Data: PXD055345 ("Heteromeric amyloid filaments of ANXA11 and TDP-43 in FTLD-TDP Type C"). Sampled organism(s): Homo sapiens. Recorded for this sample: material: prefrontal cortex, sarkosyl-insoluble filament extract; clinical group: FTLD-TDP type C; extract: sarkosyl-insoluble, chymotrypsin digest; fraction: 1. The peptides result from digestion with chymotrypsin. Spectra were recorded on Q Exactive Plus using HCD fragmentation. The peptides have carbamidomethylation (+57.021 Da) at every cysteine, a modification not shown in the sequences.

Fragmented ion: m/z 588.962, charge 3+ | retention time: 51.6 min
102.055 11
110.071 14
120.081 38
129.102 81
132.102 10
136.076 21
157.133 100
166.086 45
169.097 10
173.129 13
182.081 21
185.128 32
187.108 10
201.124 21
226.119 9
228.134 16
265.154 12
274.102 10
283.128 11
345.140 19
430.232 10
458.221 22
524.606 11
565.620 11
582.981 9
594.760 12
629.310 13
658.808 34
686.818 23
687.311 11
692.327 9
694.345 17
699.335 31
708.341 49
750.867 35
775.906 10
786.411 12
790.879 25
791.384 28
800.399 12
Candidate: ALGTDRKLDDGDDKVF (90%)
Modified residues: none
Formula: C75H121N21O28
Explained intensity: 46%
Backbone bonds with an ion: 6 of 15
Organism: Homo sapiens
Observed mass: 1763.864 Da
Order taken from the database: A1-L2, G3-D5, R6-D12
Annotation:
102.055 11 none
110.071 14 none
120.081 38 imm. F
129.102 81 none
132.102 10 none
136.076 21 none
157.133 100 a2
166.086 45 y1
169.097 10 none
173.129 13 none
182.081 21 none
185.128 32 b2
187.108 10 none
201.124 21 none
226.119 9 none
228.134 16 none
265.154 12 y2
274.102 10 int GTD
283.128 11 none
345.140 19 none
430.232 10 a5
458.221 22 b5
524.606 11 none
565.620 11 none
582.981 9 none
594.760 12 none
629.310 13 b12(2+)
658.808 34 none
686.818 23 b13(2+)
687.311 11 none
692.327 9 none
694.345 17 none
699.335 31 none
708.341 49 none
750.867 35 b14(2+)
775.906 10 none
786.411 12 none
790.879 25 y14(2+)
791.384 28 y14(2+) M+1
800.399 12 b15(2+)